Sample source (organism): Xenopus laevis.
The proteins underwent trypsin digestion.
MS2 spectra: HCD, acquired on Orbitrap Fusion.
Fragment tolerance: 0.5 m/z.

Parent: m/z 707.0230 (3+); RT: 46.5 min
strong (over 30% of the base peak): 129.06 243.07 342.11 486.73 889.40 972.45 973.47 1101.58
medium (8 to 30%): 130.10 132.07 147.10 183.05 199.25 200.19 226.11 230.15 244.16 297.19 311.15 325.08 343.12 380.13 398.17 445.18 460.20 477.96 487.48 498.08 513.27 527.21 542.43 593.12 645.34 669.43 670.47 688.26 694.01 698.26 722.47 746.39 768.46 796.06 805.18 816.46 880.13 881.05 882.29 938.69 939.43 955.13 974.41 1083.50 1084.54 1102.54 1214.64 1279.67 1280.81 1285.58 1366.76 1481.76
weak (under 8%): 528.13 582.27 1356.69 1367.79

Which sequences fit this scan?
- EAQSFISAAIEPETGKPSEK (confidence 99%)

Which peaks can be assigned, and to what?
- y1-18, 129.06
- y1, 147.10
- b2-18, 183.05
- b3-18, 311.15
- b4-18, 398.17
- y4, 460.20
- y9^2, 486.73
- y10-18^2, 542.43
- y6, 645.34
- y14^2, 722.47
- y7, 746.39
- b8-18, 816.46
- y9, 972.45
- y9+i, 973.47
- y10, 1101.58
- y10+i, 1102.54
- y11, 1214.64
- y12, 1285.58
- y13, 1356.69

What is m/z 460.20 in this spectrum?
The peak at m/z 460.20 comes from y4, that is, the last 4 residues (PSEK), charge 1+.

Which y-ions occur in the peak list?
y1, y4, y6, y7, y9, y10, y11, y12, y13 and y14.

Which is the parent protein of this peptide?
Splicing regulatory glutamine/lysine-rich protein 1 (LOC108707282, A0A1L8HRJ3), residues 301 to 320.